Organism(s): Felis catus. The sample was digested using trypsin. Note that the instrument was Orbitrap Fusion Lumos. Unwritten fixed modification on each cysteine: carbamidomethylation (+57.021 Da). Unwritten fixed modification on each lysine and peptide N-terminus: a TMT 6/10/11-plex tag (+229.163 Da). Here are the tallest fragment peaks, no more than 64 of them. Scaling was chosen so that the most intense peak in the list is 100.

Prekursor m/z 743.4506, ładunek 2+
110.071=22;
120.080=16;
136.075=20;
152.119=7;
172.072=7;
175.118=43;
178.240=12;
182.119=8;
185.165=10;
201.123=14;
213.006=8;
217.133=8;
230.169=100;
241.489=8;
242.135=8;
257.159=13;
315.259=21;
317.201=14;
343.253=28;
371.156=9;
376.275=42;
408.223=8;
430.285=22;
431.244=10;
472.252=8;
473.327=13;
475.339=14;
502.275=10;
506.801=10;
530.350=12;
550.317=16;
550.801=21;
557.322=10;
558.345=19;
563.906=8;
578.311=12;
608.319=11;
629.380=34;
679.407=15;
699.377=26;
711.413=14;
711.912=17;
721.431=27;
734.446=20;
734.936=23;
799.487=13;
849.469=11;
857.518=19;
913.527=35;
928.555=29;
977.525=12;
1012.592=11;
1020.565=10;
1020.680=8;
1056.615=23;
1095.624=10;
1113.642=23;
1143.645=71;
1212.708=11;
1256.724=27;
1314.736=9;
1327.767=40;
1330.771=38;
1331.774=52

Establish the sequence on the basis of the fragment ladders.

The precursor ion (m/z 743.4506, charge 2+) has a neutral mass of 1484.887 Da.

We read the y series from the C-terminus, starting from water plus a proton (19.018):
y1 175.118: +156.100 = R
y? 857.518: +682.400 = an unread stretch
y? 928.555: +71.037 = A
y? 1056.615: +128.060 = Q
y? 1143.645: +87.030 = S
Spacing between the final y ion and MH+: 342.25 = L/I with the terminal +229.16

b series, N-terminal residue first, counted from a proton (1.007):
b1 343.253: +342.246 = L/I with the terminal +229.16
b2 430.285: +87.032 = S
b3 558.345: +128.060 = Q
b4 629.380: +71.035 = A
b6 799.487: +170.107 = a gap, perhaps A + V, or G + L/I
b7 913.527: +114.040 = N
b8 1012.592: +99.065 = V
b9 1113.642: +101.050 = T
b10 1212.708: +99.066 = V
Taking water and the last b ion from MH+ leaves 255.18 = a gap, perhaps R + V

The complement of y 175.118 lies 99.08 from b 1212.708: V

Together the steps give LSQA[170.107]NVTVVR, with each open stretch written as its mass. L = Leu or Ile.

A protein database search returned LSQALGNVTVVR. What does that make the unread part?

- LG: calculated 170.106, observed 170.107
Its calculated mass is 1484.888 Da, and the precursor gives 1484.887.

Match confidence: very high
Marked peaks:
175.118 y1
230.169 intact tag
257.159 y2-NH3
315.259 a1
343.253 b1
430.285 b2
530.350 a3
558.345 b3
629.380 b4
734.446 prec-H2O++
734.936 prec-NH3++
799.487 b6
857.518 y8
913.527 b7
928.555 y9
1012.592 b8
1056.615 y10
1095.624 b9-H2O
1113.642 b9
1143.645 y11
1212.708 b10